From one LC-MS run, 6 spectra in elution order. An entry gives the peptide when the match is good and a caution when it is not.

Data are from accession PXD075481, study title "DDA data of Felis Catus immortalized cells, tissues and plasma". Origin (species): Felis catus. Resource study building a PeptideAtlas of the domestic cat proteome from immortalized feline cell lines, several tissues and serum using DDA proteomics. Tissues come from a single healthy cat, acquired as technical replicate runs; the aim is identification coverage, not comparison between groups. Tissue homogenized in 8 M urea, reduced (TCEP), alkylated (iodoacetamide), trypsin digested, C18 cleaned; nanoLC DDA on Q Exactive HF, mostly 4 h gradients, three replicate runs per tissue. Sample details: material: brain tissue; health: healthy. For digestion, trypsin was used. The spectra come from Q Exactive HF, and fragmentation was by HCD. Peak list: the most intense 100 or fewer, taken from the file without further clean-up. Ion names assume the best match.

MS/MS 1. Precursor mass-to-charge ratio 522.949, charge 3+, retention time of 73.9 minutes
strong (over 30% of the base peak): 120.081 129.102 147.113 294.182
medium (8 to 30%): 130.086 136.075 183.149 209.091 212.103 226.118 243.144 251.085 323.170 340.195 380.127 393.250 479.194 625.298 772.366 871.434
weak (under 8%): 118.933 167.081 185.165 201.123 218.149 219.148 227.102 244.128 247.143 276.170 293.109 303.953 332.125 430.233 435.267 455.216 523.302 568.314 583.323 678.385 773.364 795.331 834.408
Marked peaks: 147.113 (y1), 294.182 (y2), 393.250 (y3), 625.298 (y5), 772.366 (y6), 871.434 (y7), 244.128 (b2), 455.216 (b4), 583.323 (b5), 129.102 (y1-H2O), 130.086 (y1-NH3), 276.170 (y2-H2O), 226.118 (b2-H2O), 227.102 (b2-NH3), 323.170 (b3-H2O), 678.385 (b6-H2O), 340.195 (b6-NH3^2), 212.103 (internal PN), 219.148 (internal VF-CO), 243.144 (internal NK), 247.143 (internal VF), 251.085 (internal FC), 332.125 (internal CEV), 380.127 (internal FCE), 479.194 (internal VFCE), 120.081 (imm(F)), 773.364 (y6 M+1)
Candidates, best first:
1) KDPNKLVFCEVFK (99%)
Modified residues: none | Intensity explained: 80% | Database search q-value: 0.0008 | Protein: Glutamine synthetase (GLUL, A0ABI7WDJ3) | Species: Felis catus

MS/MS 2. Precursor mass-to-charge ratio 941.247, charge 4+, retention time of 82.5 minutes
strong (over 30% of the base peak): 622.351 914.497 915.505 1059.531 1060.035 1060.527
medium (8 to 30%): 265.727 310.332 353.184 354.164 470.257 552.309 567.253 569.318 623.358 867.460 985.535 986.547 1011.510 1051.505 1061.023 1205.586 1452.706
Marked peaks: 914.497 (y8), 985.535 (y9), 1452.706 (y13), 1059.531 (y19^2), 470.257 (b4), 622.351 (internal PKPAEV), 623.358 (internal PKPAEV M+1), 915.505 (y8 M+1), 1060.035 (y19^2 M+1)
Candidates, best first:
1) VEIQVPKPAEVPASPVPPQTLENSEHAPVSQLQSR isolated at M+3 (60%)

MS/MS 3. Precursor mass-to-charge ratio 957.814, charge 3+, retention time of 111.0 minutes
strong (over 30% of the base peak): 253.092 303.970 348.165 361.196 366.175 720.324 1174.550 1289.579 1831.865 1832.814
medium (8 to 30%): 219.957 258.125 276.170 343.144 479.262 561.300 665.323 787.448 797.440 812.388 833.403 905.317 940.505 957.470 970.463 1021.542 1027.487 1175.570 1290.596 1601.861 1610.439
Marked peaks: 361.196 (y2), 720.324 (y5), 833.403 (y6), 970.463 (y7), 1027.487 (y8), 1174.550 (y9), 1289.579 (y10), 1832.814 (y15), 253.092 (b2), 366.175 (b3), 479.262 (b4), 665.323 (b6), 812.388 (b7), 348.165 (b3-H2O), 1021.542 (b9-H2O), 276.170 (internal FK)
Candidates, best first:
1) HDIIGEFKVPMN[+0.9840]TVDFGHITEEWR (70%)
2) HDIIGEFKVPMNTVDFGHITEEWR isolated at M+1 (20%)
A deamidated peptide is hard to tell from a heavier isotope of the unmodified one.

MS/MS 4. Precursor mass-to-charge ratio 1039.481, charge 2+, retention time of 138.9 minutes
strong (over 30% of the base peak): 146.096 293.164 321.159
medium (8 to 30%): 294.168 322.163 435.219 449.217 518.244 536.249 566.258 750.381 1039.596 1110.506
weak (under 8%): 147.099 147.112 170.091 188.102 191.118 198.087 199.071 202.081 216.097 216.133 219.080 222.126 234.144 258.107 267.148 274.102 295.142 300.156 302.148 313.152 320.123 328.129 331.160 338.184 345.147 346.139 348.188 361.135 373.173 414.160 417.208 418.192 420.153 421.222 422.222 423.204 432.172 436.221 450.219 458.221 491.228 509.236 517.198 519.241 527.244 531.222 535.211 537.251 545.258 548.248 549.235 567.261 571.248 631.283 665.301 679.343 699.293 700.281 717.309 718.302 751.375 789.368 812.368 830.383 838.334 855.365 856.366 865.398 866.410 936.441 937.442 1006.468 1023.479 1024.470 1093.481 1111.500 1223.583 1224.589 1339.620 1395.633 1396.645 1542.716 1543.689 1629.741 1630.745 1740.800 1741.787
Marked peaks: 147.112 (y1), 234.144 (y2), 348.188 (y3), 435.219 (y4), 566.258 (y5), 679.343 (y6), 750.381 (y7), 865.398 (y8), 936.441 (y9), 1023.479 (y10), 1110.506 (y11), 1223.583 (y12), 1395.633 (y14), 1542.716 (y15), 1629.741 (y16), 321.159 (b2), 449.217 (b3), 536.249 (b4), 855.365 (b7), 216.133 (y2-H2O), 331.160 (y3-NH3), 417.208 (y4-H2O), 418.192 (y4-NH3), 548.248 (y5-H2O), 549.235 (y5-NH3), 1093.481 (y11-NH3), 518.244 (b4-H2O), 665.301 (b5-H2O), 838.334 (b7-NH3), 146.096 (a1), 293.164 (a2), 421.222 (a3), 188.102 (internal QS-CO), 198.087 (internal QS-H2O), 202.081 (internal SN), 216.097 (internal QS), 219.080 (internal MS), 258.107 (internal ADA), 274.102 (internal SAD), 300.156 (internal DAI), 320.123 (internal FGD), 361.135 (internal SSAD), 373.173 (internal GDLS), 420.153 (internal MSNS), 147.099 (a1 M+1), 294.168 (a2 M+1), 322.163 (b2 M+1), 422.222 (a3 M+1), 436.221 (y4 M+1), 450.219 (b3 M+1), 537.251 (b4 M+1), 567.261 (y5 M+1), 856.366 (b7 M+1), 937.442 (y9 M+1), 1111.500 (y11 M+1), 1224.589 (y12 M+1), 1396.645 (y14 M+1)
Candidates, best first:
1) [+26.0157]-FFQSFGDLSSADAIMSNSK (85%)
Modified residues: an acetaldehyde adduct on the N-terminus | Intensity explained: 83% | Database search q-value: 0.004 | Protein: Globin A1 (GLNA1, M3WVZ4) | Species: Felis catus

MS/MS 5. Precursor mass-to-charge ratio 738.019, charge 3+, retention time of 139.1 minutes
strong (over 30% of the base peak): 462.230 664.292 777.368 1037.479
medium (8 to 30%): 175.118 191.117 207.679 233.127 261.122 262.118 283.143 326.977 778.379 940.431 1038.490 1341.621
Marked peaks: 175.118 (y1), 462.230 (y4), 664.292 (y6), 777.368 (y7), 940.431 (y8), 1037.479 (y9), 191.117 (a2), 233.127 (internal PY-CO), 261.122 (internal PY), 262.118 (internal FN), 1038.490 (y9 M+1)
Candidates, best first:
1) AFGFNVLFYDPYLSDGTER isolated at M+1 (85%)
Modified residues: none | Intensity explained: 88% | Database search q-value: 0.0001 | Protein: C-terminal binding protein 1 (CTBP1, A0ABI7VU69) | Species: Felis catus

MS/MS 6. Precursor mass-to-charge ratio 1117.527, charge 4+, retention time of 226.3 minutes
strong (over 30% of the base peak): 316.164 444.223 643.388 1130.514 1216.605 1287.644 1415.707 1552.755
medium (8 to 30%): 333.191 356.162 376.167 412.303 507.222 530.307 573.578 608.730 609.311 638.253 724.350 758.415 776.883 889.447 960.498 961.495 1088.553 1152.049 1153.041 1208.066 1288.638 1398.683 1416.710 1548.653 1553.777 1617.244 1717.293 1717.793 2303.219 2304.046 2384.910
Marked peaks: 530.307 (y4), 643.388 (y5), 758.415 (y6), 889.447 (y7), 960.498 (y8), 1088.553 (y9), 1216.605 (y10), 1287.644 (y11), 1415.707 (y12), 1552.755 (y13), 776.883 (y13^2), 1152.049 (y19^2), 1717.293 (y28^2), 1130.514 (b19^2), 1398.683 (y12-NH3), 316.164 (internal FPA), 376.167 (internal MPF), 444.223 (internal PAFQ), 507.222 (internal PFFD), 961.495 (y8 M+1), 1288.638 (y11 M+1), 1416.710 (y12 M+1), 1717.793 (y28^2 M+1)
Candidates, best first:
1) NVMPFPAFQPLN[+0.9840]FHDMFQPFFDMIHQAQQAMDINLQR isolated at M+2 (55%)
2) NVMPFPAFQPLNFHDMFQPFFDMIHQAQQAMDINLQR isolated at M+3 (15%)
3) NVMPFPAFQPLNFHDMFQ[+0.9840]PFFDMIHQAQQAMDINLQR isolated at M+2 (10%)
4) N[+0.9840]VMPFPAFQPLNFHDMFQPFFDMIHQAQQAMDINLQR isolated at M+2 (5%)
A deamidated peptide is hard to tell from a heavier isotope of the unmodified one.
Protein: Clusterin (CLU, A0ABI7ZKA1) | Species: Felis catus